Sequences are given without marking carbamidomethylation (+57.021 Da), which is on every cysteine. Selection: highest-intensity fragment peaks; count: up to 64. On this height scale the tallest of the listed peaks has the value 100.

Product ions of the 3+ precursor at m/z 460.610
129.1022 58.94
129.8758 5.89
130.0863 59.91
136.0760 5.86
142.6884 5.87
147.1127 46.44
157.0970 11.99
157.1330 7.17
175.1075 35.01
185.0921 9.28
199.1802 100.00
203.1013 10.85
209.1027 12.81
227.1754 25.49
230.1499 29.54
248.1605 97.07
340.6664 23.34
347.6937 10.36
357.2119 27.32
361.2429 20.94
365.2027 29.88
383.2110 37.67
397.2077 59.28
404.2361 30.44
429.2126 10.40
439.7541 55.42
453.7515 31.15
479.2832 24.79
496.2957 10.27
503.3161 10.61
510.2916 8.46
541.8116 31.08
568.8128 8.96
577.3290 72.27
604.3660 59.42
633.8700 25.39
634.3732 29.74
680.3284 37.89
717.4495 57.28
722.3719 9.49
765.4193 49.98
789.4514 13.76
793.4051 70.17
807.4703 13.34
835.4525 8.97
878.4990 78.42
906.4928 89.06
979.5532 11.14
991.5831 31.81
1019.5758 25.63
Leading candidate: LLAHRPW(+31.99)LITK (high, 85%); else other (very low, 15%)
Elemental formula: C65H106N18O15; Matched intensity: 57%; Cleavages seen: 8 of 10; Order not fixed by the main ion series: H4-R5, P6-W7
Matched peaks:
- 199.1802: a2
- 248.1605: y2
- 906.4928: b7
- 878.4990: a7
- 577.3290: y9(2+)
- 130.0863: y1-NH3
- 129.1022: y1-H2O
- 147.1127: y1
- 991.5831: a8
- 453.7515: b7(2+)
- 541.8116: y8(2+)
- 365.2027: AHR internal
- 634.3732: y10(2+)+i
- 230.1499: y2-H2O
- 1019.5758: b8
- 227.1754: b2
- 633.8700: y10(2+)
- 361.2429: y3
- 789.4514: y6
- 209.1027: AH internal
- 429.2126: PW(+31.99)L internal
- 568.8128: y9-NH3(2+)
- 510.2916: b8(2+)

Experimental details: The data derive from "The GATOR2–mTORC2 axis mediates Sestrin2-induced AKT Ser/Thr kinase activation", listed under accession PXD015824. Sample species: Homo sapiens. Sample details: strain: HepG2; material: cell lysate; extract: anti-Flag pull-down; time: 24 h after adenovirus. Peptides were produced with trypsin as the protease. MS/MS on Orbitrap Fusion, fragmentation by HCD.